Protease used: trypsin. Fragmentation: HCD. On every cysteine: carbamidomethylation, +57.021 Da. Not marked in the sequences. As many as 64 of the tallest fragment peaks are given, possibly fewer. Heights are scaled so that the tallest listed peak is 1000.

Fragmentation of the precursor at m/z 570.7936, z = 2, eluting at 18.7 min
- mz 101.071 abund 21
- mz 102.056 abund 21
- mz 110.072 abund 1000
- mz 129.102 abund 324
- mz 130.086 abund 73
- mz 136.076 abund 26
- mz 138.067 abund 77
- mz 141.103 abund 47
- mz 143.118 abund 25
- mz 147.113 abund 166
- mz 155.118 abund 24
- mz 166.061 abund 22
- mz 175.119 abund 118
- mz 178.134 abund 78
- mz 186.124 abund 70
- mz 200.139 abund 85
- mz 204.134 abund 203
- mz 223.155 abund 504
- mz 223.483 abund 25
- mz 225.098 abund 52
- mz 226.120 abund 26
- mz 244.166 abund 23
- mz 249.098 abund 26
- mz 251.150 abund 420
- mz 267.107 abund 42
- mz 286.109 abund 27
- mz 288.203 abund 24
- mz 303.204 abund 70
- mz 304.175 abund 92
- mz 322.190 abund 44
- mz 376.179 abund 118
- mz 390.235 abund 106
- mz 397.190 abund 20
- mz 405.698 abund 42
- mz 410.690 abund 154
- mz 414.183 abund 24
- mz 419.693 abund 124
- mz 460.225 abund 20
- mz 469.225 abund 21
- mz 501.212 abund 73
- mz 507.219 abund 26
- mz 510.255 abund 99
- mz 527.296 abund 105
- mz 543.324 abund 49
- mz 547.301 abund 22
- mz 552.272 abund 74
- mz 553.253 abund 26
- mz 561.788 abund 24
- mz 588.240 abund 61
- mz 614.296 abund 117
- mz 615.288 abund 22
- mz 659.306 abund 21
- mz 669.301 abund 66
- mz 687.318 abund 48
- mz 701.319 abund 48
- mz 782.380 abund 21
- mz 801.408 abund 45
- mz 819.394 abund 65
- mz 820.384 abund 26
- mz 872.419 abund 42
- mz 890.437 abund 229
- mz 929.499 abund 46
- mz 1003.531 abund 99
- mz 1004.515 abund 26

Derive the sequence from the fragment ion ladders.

Converting the precursor at m/z 570.7936 (2+) to neutral mass gives 1139.573 Da.

Starting from water plus a proton (19.018), the y series reads from the C-terminus:
y1 147.113: +128.095 = K
y2 204.134: +57.021 = G
y3 303.204: +99.070 = V
y4 390.235: +87.031 = S
y5 527.296: +137.061 = H
y7 819.394: +292.098 = a gap that may be E + Y (this step gives no order)
y8 890.437: +71.043 = A
y9 1003.531: +113.094 = L/I
MH+ - last y ion: 137.05 = H

b series, N-terminal residue first, counted from a proton (1.007):
b2 251.150: +250.143 = a gap that may be H + L/I (this step gives no order)
b3 322.190: +71.040 = A
b5 614.296: +292.106 = a gap that may be E + Y (this step gives no order)

Together the steps give HLA[gap 292.106]HSVGK, with each open stretch written as its mass. L stands for leucine or isoleucine, which have the same mass.

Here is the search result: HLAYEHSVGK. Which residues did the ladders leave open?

- YE: calculated 292.106, observed 292.106
The whole peptide comes to 1139.572 Da, against 1139.573 measured.

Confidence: firm, 99%
Identified fragments:
102.056: Imm-E
110.072: Imm-H
129.102: y1-H2O
130.086: y1-NH3
136.076: Imm-Y
147.113: y1
186.124: y2-H2O
204.134: y2
223.155: a2
225.098: int. HS
249.098: int. EH-H2O
251.150: b2
267.107: int. EH
303.204: y3
304.175: b3-H2O
322.190: b3
376.179: b6++
390.235: y4
410.690: b7-H2O++
419.693: b7++
460.225: b8-H2O++
469.225: b8++
501.212: int. AYEH
527.296: y5
561.788: p-H2O++
614.296: b5
819.394: y7
820.384: b7-H2O
872.419: y8-H2O
890.437: y8
1003.531: y9